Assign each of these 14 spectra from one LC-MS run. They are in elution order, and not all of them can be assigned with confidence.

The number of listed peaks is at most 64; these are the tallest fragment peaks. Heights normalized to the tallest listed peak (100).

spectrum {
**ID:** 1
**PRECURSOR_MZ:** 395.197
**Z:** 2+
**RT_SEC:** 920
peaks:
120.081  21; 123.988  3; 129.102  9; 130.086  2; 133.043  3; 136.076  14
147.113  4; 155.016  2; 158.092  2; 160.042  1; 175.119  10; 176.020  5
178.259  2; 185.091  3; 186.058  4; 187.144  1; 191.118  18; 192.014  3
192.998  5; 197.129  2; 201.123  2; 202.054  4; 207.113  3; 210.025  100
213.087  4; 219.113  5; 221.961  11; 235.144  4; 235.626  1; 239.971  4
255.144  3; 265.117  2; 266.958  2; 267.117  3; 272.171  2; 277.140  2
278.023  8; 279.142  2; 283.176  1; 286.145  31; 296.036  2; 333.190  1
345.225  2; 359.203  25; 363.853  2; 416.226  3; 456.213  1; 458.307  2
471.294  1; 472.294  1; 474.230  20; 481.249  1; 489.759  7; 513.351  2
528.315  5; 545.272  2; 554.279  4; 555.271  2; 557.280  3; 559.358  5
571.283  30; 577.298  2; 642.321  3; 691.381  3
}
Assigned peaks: 175.119 -> y1 | 272.171 -> y2 | 359.203 -> y3 | 474.230 -> y4 | 571.283 -> y5 | 286.145 -> y5(2+) | 642.321 -> y6 | 219.113 -> b2 | 158.092 -> y1-17 | 255.144 -> y2-17 | 277.140 -> y5-18(2+) | 191.118 -> a2 | 120.081 -> F immonium
First choice: FAPDSPR
ID confidence: confident

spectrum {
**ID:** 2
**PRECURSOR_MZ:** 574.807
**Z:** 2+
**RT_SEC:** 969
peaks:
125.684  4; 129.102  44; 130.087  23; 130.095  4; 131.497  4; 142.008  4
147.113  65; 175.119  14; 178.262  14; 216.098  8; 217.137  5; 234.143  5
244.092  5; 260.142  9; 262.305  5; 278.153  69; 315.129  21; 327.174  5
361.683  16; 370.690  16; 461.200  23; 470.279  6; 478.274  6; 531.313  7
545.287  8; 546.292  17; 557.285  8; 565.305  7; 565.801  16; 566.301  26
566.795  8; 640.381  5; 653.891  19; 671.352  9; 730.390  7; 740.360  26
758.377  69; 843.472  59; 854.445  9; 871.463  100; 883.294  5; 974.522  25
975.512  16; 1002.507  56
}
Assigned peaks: 147.113 -> y1 | 278.153 -> y2 | 478.274 -> y4 | 565.305 -> y5 | 470.279 -> b4 | 671.352 -> b6 | 758.377 -> b7 | 871.463 -> b8 | 1002.507 -> b9 | 129.102 -> y1-18 | 130.087 -> y1-17 | 260.142 -> y2-18 | 327.174 -> b6-18(2+) | 740.360 -> b7-18 | 370.690 -> b7-18(2+) | 854.445 -> b8-17 | 730.390 -> a7 | 843.472 -> a8 | 565.801 -> p-18(2+) | 566.301 -> p-17(2+) | 216.098 -> internal-EN-28 | 244.092 -> internal-EN
First choice: RALENSSIMK
ID confidence: confident

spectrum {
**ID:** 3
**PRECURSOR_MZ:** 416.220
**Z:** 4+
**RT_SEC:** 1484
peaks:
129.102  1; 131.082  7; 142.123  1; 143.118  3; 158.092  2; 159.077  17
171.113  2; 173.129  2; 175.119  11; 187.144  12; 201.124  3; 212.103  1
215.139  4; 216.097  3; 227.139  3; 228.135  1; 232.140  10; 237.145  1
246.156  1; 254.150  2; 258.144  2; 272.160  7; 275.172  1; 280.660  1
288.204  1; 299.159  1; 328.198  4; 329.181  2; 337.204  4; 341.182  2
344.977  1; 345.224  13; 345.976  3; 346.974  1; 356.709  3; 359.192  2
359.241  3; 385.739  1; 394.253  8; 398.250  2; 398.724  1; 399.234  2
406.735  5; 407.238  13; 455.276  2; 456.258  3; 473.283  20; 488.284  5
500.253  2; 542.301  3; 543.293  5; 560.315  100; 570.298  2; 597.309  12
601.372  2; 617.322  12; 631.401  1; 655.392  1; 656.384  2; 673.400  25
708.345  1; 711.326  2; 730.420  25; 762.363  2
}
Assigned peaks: 175.119 -> y1 | 500.253 -> y4 | 597.309 -> y5 | 299.159 -> y5(2+) | 215.139 -> b2 | 329.181 -> b3 | 158.092 -> y1-17 | 708.345 -> y6-17 | 187.144 -> a2
First choice: LTNHMINLQPSHTR
ID confidence: leaning
Further peaks fit a co-eluting peptide: TGLSQLGR, 2+, precursor 416.24. Ions: 159.077 -> b2 | 232.140 -> y2 | 272.160 -> b3 | 345.224 -> y3 | 359.192 -> b4 | 473.283 -> y4 | 560.315 -> y5 | 673.400 -> y6 | 730.420 -> y7

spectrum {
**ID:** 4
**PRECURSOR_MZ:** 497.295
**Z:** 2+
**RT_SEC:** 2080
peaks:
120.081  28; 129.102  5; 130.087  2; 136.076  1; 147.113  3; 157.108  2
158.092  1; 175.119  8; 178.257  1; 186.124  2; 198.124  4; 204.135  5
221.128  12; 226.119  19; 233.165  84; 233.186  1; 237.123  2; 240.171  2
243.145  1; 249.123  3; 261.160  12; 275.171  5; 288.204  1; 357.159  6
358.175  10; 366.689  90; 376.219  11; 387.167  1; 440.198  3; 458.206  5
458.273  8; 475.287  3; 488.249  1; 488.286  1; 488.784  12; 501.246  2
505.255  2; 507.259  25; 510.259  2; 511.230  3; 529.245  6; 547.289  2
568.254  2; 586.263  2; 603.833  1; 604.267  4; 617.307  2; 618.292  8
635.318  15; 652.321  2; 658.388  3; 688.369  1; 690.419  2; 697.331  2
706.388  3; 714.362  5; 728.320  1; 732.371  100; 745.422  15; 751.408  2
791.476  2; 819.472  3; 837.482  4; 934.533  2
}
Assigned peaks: 175.119 -> y1 | 288.204 -> y2 | 690.419 -> y6 | 837.482 -> y7 | 706.388 -> b6 | 819.472 -> b7 | 157.108 -> y1-18 | 158.092 -> y1-17 | 791.476 -> a7 | 488.286 -> p-18(2+) | 488.784 -> p-17(2+) | 120.081 -> F immonium
First choice: RFSITTLR
ID confidence: fairly confident
Further peaks fit a co-eluting peptide: FIPQMTAGK, 2+, precursor 496.76. Ions: 147.113 -> y1 | 204.135 -> y2 | 261.160 -> b2 | 275.171 -> y3 | 376.219 -> y4 | 507.259 -> y5 | 635.318 -> y6 | 732.371 -> y7

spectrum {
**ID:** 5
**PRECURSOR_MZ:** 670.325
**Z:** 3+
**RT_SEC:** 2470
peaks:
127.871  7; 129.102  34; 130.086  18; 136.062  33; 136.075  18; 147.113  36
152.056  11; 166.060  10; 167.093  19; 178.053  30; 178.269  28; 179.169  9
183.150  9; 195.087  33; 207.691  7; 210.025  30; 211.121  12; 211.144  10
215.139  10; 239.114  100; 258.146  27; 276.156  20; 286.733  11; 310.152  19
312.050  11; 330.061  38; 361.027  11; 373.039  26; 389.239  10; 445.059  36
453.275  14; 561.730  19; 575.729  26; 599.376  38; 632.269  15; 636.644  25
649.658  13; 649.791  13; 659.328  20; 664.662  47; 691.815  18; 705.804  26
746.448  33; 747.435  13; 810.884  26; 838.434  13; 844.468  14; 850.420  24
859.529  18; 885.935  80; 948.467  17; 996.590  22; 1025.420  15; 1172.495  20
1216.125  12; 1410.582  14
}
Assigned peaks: 147.113 -> y1 | 276.156 -> y2 | 389.239 -> y3 | 599.376 -> y5 | 746.448 -> y6 | 859.529 -> y7 | 996.590 -> y8 | 850.420 -> y13(2+) | 885.935 -> y14(2+) | 636.644 -> y15(3+) | 239.114 -> b2 | 310.152 -> b3 | 575.729 -> b9(2+) | 632.269 -> b10(2+) | 705.804 -> b11(2+) | 129.102 -> y1-18 | 130.086 -> y1-17 | 258.146 -> y2-18 | 211.121 -> a2 | 183.150 -> internal-PL-28 | 211.144 -> internal-PL | 453.275 -> internal-PLLE | 136.075 -> Y immonium
First choice: THAC(+57.02)YEHNHIFPLLEK
ID confidence: confident

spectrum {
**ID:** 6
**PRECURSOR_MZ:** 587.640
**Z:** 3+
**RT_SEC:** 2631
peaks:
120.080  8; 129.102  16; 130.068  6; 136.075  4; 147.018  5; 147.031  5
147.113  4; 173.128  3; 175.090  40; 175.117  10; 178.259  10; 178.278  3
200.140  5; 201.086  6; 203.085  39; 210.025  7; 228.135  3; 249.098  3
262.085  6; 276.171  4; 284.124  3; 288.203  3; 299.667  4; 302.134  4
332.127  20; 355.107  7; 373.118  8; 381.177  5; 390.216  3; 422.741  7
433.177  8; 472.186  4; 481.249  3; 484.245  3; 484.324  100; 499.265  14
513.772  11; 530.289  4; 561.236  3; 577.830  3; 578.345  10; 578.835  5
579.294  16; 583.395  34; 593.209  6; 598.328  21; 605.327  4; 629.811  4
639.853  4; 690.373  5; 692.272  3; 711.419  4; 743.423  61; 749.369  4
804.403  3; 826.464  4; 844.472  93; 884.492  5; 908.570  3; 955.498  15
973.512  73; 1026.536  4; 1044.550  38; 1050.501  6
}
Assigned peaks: 147.113 -> y1 | 499.265 -> y5 | 598.328 -> y6 | 299.667 -> y6(2+) | 711.419 -> y7 | 629.811 -> y12(2+) | 276.171 -> b2 | 390.216 -> b3 | 1050.501 -> b9 | 129.102 -> y1-18 | 481.249 -> y5-18 | 690.373 -> b6-17 | 804.403 -> b7-17 | 120.080 -> F immonium
First choice: FKNIFGNDNIVGTHGK
ID confidence: fairly confident
Further peaks fit a co-eluting peptide: MAETC(+57.02)VPVLR, 2+, precursor 588.30. Ions: 203.085 -> b2 | 288.203 -> y2 | 332.127 -> b3 | 433.177 -> b4 | 484.324 -> y4 | 583.395 -> y5 | 593.209 -> b5 | 692.272 -> b6 | 743.423 -> y6 | 844.472 -> y7 | 973.512 -> y8 | 1044.550 -> y9

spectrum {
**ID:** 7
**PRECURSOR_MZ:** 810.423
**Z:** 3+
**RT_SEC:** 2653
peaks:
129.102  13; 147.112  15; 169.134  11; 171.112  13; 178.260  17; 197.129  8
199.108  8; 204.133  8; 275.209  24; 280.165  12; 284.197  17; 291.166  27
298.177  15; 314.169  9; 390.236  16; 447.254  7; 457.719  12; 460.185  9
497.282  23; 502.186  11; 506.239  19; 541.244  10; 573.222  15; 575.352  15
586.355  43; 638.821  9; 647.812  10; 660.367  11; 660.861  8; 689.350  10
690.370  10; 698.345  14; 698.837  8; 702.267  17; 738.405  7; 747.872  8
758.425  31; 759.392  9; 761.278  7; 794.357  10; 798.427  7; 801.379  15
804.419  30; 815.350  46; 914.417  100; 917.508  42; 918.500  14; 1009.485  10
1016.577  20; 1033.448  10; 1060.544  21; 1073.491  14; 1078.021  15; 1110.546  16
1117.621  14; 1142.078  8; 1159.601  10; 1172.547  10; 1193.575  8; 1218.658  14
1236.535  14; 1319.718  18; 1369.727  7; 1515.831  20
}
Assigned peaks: 147.112 -> y1 | 275.209 -> y2 | 390.236 -> y3 | 447.254 -> y4 | 575.352 -> y5 | 690.370 -> y6 | 804.419 -> y7 | 917.508 -> y8 | 1016.577 -> y9 | 1117.621 -> y10 | 1218.658 -> y11 | 1319.718 -> y12 | 660.367 -> y12(2+) | 1515.831 -> y14 | 758.425 -> y14(2+) | 502.186 -> b4 | 573.222 -> b5 | 702.267 -> b6 | 815.350 -> b7 | 914.417 -> b8 | 457.719 -> b8(2+) | 506.239 -> b9(2+) | 1110.546 -> b10 | 1078.021 -> b20(2+) | 1142.078 -> b21(2+) | 129.102 -> y1-18 | 1193.575 -> b11-18 | 647.812 -> b12-18(2+) | 698.345 -> b13-18(2+) | 747.872 -> b14-18(2+) | 169.134 -> internal-VP-28 | 197.129 -> internal-VP | 280.165 -> internal-PVT-18 | 298.177 -> internal-PVT | 314.169 -> internal-AEI
First choice: GC(+57.02)FHAEIVPVTTTVLNDKGDKK
ID confidence: confident
Further peaks fit a co-eluting peptide: TPC(+57.02)TVSC(+57.02)NIPVVSGK, 2+, precursor 809.90. Ions: 199.108 -> b2 | 204.133 -> y2 | 291.166 -> y3 | 460.185 -> b4 | 586.355 -> y6 | 1033.448 -> b9 | 1060.544 -> y10

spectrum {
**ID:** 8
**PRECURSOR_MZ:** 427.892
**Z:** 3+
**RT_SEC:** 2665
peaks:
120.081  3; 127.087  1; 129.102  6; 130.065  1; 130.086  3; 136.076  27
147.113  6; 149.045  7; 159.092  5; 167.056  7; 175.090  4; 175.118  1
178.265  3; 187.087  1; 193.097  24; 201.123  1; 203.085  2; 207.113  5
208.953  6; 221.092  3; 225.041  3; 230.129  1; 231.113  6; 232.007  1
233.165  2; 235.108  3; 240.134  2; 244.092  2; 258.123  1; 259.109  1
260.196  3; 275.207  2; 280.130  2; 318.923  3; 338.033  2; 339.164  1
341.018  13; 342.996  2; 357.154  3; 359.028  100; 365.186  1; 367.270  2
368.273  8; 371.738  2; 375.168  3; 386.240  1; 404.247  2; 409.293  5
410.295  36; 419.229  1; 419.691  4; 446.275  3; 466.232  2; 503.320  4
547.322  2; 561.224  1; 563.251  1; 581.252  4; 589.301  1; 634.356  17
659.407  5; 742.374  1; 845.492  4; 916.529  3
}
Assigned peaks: 147.113 -> y1 | 275.207 -> y2 | 404.247 -> y3 | 503.320 -> y4 | 659.407 -> y6 | 845.492 -> y7 | 916.529 -> y8 | 235.108 -> b2 | 129.102 -> y1-18 | 130.086 -> y1-17 | 386.240 -> y3-18 | 207.113 -> a2 | 136.076 -> Y immonium | 159.092 -> W immonium
First choice: YAMAWGVVEKK
ID confidence: confident

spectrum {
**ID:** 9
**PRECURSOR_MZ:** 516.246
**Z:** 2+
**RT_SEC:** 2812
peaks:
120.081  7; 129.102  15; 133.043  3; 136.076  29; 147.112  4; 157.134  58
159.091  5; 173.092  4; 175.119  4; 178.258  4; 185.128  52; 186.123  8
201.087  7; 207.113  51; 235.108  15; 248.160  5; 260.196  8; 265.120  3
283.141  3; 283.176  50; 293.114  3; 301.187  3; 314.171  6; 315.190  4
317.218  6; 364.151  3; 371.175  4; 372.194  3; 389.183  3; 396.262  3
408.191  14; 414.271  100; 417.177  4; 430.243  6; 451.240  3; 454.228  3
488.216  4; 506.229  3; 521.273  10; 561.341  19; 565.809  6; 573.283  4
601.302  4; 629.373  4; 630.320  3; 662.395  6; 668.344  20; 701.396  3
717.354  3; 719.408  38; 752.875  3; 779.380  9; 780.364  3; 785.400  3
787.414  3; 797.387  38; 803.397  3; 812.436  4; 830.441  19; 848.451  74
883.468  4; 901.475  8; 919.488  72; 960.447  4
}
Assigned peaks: 147.112 -> y1 | 248.160 -> y2 | 408.191 -> y3 | 521.273 -> y4 | 668.344 -> y5 | 797.387 -> y6 | 960.447 -> y7 | 235.108 -> b2 | 364.151 -> b3 | 129.102 -> y1-18 | 779.380 -> y6-18 | 780.364 -> y6-17 | 207.113 -> a2 | 120.081 -> F immonium | 133.043 -> C(cam) immonium | 136.076 -> Y immonium
First choice: AYEFLC(+57.02)TK
ID confidence: confident

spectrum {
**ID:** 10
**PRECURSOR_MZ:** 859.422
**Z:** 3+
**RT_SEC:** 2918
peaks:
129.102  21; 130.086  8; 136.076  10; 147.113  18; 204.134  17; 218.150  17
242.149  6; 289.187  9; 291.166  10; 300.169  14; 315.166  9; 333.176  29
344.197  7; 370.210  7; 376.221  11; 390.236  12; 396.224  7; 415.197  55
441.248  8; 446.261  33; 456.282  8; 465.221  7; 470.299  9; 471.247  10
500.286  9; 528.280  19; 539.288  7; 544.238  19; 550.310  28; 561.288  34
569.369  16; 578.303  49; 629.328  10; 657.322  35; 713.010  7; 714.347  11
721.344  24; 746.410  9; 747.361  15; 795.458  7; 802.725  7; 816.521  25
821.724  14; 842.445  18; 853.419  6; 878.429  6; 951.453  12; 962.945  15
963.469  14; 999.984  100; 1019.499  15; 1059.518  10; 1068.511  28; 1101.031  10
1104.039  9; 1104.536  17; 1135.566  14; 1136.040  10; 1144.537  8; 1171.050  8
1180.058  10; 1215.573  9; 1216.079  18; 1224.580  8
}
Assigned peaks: 147.113 -> y1 | 218.150 -> y2 | 289.187 -> y3 | 376.221 -> y4 | 539.288 -> y5 | 721.344 -> y12(2+) | 951.453 -> y16(2+) | 999.984 -> y17(2+) | 1068.511 -> y18(2+) | 1104.039 -> y19(2+) | 802.725 -> y21(3+) | 821.724 -> y22(3+) | 242.149 -> b3 | 370.210 -> b4 | 441.248 -> b5 | 578.303 -> b6 | 962.945 -> b17(2+) | 1019.499 -> b18(2+) | 1101.031 -> b19(2+) | 1144.537 -> b20(2+) | 1180.058 -> b21(2+) | 1215.573 -> b22(2+) | 129.102 -> y1-18 | 130.086 -> y1-17 | 1059.518 -> y18-18(2+) | 561.288 -> b6-17 | 1136.040 -> b20-17(2+) | 1171.050 -> b21-18(2+) | 550.310 -> a6 | 853.419 -> p-18(3+) | 344.197 -> internal-PFV | 415.197 -> internal-REE | 528.280 -> internal-REEI | 136.076 -> Y immonium | 1104.536 -> y19(2+) M+1 | 1216.079 -> b22(2+) M+1
First choice: LGAQAHPFVVDC(+57.02)SQREEIYSAAK
ID confidence: confident

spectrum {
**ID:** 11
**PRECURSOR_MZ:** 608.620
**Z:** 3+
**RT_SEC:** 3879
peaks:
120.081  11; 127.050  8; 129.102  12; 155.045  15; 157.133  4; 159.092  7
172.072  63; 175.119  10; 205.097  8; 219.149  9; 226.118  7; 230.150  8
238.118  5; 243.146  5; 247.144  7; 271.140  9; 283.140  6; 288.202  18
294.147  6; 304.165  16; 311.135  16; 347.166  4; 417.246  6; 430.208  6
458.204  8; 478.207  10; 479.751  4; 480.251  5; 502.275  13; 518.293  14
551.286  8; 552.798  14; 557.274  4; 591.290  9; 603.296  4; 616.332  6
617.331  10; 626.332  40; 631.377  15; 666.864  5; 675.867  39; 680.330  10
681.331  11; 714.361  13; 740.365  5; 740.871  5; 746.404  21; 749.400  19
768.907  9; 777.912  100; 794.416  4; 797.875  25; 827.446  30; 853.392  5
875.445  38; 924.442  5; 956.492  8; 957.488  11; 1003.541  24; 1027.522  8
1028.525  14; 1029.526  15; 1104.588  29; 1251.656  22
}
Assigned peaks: 175.119 -> y1 | 347.166 -> y3 | 478.207 -> y4 | 591.290 -> y5 | 924.442 -> y7 | 740.365 -> y12(2+) | 797.875 -> y13(2+) | 853.392 -> y14-17(2+) | 120.081 -> F immonium | 159.092 -> W immonium | 740.871 -> y12(2+) M+1
First choice: TQDNIRGDFWLMGDR
ID confidence: fairly confident
Further peaks fit a co-eluting peptide: GNVGFVFTKEDLTEIR, 3+, precursor 608.99. Ions: 172.072 -> b2 | 271.140 -> b3 | 288.202 -> y2 | 417.246 -> y3 | 518.293 -> y4 | 631.377 -> y5 | 746.404 -> y6 | 875.445 -> y7 | 1003.541 -> y8 | 1104.588 -> y9 | 1251.656 -> y10

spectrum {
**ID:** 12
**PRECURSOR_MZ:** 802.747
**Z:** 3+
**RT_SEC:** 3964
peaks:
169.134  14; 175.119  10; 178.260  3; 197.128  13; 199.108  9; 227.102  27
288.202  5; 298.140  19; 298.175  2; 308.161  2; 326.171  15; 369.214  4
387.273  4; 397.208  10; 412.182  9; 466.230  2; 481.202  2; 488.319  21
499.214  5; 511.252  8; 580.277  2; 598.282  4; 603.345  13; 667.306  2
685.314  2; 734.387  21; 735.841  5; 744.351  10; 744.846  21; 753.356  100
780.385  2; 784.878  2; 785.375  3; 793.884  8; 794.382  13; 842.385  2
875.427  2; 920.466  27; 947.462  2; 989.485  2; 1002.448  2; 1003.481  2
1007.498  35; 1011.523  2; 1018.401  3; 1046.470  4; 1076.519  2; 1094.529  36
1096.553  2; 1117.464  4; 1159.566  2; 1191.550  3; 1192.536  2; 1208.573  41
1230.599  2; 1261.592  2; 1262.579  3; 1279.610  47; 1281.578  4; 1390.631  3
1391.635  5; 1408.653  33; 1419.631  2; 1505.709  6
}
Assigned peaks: 175.119 -> y1 | 842.385 -> y6 | 1046.470 -> y8 | 1159.566 -> y9 | 580.277 -> y9(2+) | 1230.599 -> y10 | 947.462 -> y15(2+)
First choice: IATVQHEFLHALGFWHEQSR
ID confidence: fairly confident
Further peaks fit a co-eluting peptide: VPEANSSWMDTVIR, 2+, precursor 802.89. Ions: 197.128 -> b2 | 288.202 -> y2 | 326.171 -> b3 | 387.273 -> y3 | 397.208 -> b4 | 488.319 -> y4 | 511.252 -> b5 | 598.282 -> b6 | 603.345 -> y5 | 685.314 -> b7 | 734.387 -> y6 | 920.466 -> y7 | 1007.498 -> y8 | 1094.529 -> y9 | 1117.464 -> b10 | 1208.573 -> y10 | 1279.610 -> y11 | 1408.653 -> y12 | 1505.709 -> y13

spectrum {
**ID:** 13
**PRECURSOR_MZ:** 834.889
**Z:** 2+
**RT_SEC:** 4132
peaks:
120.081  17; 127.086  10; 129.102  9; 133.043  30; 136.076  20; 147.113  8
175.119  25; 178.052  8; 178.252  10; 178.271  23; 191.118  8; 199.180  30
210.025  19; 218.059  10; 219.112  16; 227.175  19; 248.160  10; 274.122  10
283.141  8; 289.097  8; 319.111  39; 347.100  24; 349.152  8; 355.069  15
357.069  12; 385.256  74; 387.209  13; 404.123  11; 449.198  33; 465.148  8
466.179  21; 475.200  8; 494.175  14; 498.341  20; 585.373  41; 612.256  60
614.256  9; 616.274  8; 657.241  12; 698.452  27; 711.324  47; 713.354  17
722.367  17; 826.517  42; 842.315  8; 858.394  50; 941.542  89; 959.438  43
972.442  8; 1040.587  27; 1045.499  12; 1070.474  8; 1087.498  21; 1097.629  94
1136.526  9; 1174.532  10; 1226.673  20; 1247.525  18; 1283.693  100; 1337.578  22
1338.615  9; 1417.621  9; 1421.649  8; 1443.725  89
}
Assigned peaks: 147.113 -> y1 | 248.160 -> y2 | 1045.499 -> y8 | 1174.532 -> y9 | 1337.578 -> y10 | 219.112 -> b2 | 1421.649 -> b11 | 711.324 -> b11(2+) | 129.102 -> y1-18 | 191.118 -> a2 | 120.081 -> F immonium | 136.076 -> Y immonium
First choice: FAIYETMRDYMTK
ID confidence: fairly confident
Further peaks fit a co-eluting peptide: ILC(+57.02)GEGVDQLSLPLR, 2+, precursor 835.45. Ions: 175.119 -> y1 | 227.175 -> b2 | 385.256 -> y3 | 387.209 -> b3 | 498.341 -> y4 | 585.373 -> y5 | 826.517 -> y7 | 941.542 -> y8 | 1097.629 -> y10 | 1226.673 -> y11 | 1283.693 -> y12 | 1443.725 -> y13

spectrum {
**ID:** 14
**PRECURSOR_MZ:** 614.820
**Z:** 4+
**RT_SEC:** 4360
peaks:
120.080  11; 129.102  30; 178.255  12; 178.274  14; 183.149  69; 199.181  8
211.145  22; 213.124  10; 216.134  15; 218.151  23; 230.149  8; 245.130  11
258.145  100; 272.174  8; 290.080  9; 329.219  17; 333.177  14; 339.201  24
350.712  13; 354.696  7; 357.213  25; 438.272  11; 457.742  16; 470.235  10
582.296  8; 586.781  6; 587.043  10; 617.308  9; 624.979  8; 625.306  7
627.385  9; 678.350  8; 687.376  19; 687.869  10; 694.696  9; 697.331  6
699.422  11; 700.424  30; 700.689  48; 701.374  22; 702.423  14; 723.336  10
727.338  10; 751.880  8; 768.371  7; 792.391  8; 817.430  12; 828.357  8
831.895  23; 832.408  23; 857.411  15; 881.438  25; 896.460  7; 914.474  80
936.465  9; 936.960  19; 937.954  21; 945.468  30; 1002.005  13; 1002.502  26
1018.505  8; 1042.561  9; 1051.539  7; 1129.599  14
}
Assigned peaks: 218.151 -> y2 | 333.177 -> y3 | 470.235 -> y4 | 617.308 -> y5 | 817.430 -> y7 | 914.474 -> y8 | 457.742 -> y8(2+) | 1042.561 -> y9 | 1129.599 -> y10 | 687.376 -> y12(2+) | 751.880 -> y13(2+) | 831.895 -> y14(2+) | 881.438 -> y15(2+) | 945.468 -> y16(2+) | 1002.005 -> y17(2+) | 700.689 -> y18(3+) | 258.145 -> b3 | 357.213 -> b4 | 129.102 -> y1-18 | 896.460 -> y8-18 | 678.350 -> y12-18(2+) | 936.465 -> y16-18(2+) | 936.960 -> y16-17(2+) | 339.201 -> b4-18 | 230.149 -> a3 | 329.219 -> a4 | 183.149 -> internal-PI-28 | 211.145 -> internal-PI | 216.134 -> internal-SK | 245.130 -> internal-ML | 290.080 -> internal-C(+57.02)E | 438.272 -> internal-VPIQ | 697.331 -> internal-PSIFHD | 120.080 -> F immonium | 1002.502 -> y17(2+) M+1
First choice: SGLVPIQVC(+57.02)EMLSKPSIFHDAK
ID confidence: confident

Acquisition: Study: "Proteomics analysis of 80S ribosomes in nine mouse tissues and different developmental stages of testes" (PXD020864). The specimen is from Mus musculus. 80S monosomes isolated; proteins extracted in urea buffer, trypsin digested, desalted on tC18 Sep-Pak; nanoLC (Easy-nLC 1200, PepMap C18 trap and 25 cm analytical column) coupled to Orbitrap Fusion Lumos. The peptides result from digestion with trypsin. Data were collected with HCD fragmentation on Orbitrap Fusion Lumos.